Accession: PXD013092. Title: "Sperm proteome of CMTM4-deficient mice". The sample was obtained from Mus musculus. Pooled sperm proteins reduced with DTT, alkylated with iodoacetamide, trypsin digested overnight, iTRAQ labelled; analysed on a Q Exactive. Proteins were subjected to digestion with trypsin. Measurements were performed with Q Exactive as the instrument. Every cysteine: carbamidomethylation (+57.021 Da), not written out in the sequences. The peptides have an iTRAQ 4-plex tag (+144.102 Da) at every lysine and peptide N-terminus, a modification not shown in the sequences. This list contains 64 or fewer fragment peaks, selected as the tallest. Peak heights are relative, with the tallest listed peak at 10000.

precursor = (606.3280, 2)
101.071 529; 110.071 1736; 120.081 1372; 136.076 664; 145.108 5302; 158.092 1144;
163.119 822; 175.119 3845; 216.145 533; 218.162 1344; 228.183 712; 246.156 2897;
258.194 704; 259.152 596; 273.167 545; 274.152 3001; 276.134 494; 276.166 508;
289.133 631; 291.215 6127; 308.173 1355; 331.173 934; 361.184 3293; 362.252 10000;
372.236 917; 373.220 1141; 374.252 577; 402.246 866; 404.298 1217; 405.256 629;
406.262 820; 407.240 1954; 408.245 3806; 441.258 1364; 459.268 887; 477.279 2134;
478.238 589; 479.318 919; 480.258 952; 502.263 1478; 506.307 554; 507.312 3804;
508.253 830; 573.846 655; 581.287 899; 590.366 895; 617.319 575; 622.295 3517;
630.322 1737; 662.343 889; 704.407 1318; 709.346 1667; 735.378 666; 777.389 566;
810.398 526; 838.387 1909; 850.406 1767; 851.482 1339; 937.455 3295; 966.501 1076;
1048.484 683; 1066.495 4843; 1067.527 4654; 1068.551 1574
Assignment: TDFNIDAK
Est. probability: 0.99
Mods: only the fixed ones; Molecular formula: C48[13C]6H86N12[15N]2O17; Precursor mass error: -1.9 ppm; Share of listed intensity explained: 42%; Bonds covered: 7 of 7; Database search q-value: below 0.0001; Organism: Mus musculus; Order taken from the database: none
Peak identities: 120.081 = imm(F) | 145.108 = whole tag | 218.162 = a(1) | 246.156 = b(1) | 291.215 = y(1) | 361.184 = b(2) | 362.252 = y(2) | 459.268 = y(3)-H2O | 477.279 = y(3) | 480.258 = a(3) | 508.253 = b(3) | 590.366 = y(4) | 622.295 = b(4) | 704.407 = y(5) | 735.378 = b(5) | 850.406 = b(6) | 851.482 = y(6) | 966.501 = y(7)